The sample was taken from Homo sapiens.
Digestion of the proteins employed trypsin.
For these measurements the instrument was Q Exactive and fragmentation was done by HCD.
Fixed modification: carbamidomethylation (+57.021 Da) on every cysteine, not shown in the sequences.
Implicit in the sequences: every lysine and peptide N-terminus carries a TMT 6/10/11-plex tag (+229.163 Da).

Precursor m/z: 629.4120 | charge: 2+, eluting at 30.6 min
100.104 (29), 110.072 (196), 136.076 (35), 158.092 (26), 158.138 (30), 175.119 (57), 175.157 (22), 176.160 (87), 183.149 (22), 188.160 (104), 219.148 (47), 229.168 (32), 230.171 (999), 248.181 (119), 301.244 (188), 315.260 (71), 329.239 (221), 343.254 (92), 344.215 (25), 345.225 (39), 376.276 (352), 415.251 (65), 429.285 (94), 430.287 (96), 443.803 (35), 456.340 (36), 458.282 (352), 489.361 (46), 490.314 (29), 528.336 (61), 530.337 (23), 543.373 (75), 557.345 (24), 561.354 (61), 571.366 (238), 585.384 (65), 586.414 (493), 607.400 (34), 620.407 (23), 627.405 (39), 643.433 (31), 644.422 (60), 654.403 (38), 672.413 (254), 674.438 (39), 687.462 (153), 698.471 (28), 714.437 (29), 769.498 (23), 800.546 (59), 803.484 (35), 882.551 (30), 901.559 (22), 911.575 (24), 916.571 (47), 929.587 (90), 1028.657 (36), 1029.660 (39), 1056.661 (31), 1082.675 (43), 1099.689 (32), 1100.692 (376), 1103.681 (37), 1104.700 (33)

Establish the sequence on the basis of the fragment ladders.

The precursor is at m/z 629.4120, its charge is 2+, and its neutral mass is 1256.809 Da.

y ladder, read from the C-terminal end, beginning with water plus a proton (19.018):
y1 376.276: +357.258 = K(+229.16)
y2 489.361: +113.085 = L/I
y3 586.414: +97.053 = P
y4 687.462: +101.048 = T
y5 800.546: +113.084 = L/I
y6 929.587: +129.041 = E
Intact peptide (MH+) less the final y ion: 328.23 = V with the terminal +229.16

Reading the b ions from the N-terminus, with a proton (1.007) as the start:
b1 329.239: +328.232 = V with the terminal +229.16
b2 458.282: +129.043 = E
b3 571.366: +113.084 = L/I
b4 672.413: +101.047 = T
b6 882.551: +210.138 = tentatively L/I + P, order unknown
MH+ - H2O - last b ion: 357.26 = K(+229.16)

The peptide VELTPLK is the match, with a theoretical mass of 1256.811 Da. Caveat: nothing in these steps tells L from I.

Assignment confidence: confident
What each peak is: 230.17 = intact tag | 301.24 = a1 | 329.24 = b1 | 376.28 = y1 | 430.29 = a2 | 458.28 = b2 | 489.36 = y2 | 543.37 = a3 | 571.37 = b3 | 586.41 = y3 | 620.41 = precursor-H2O^2 | 644.42 = a4 | 654.40 = b4-H2O | 672.41 = b4 | 687.46 = y4 | 800.55 = y5 | 882.55 = b6 | 911.58 = y6-H2O | 929.59 = y6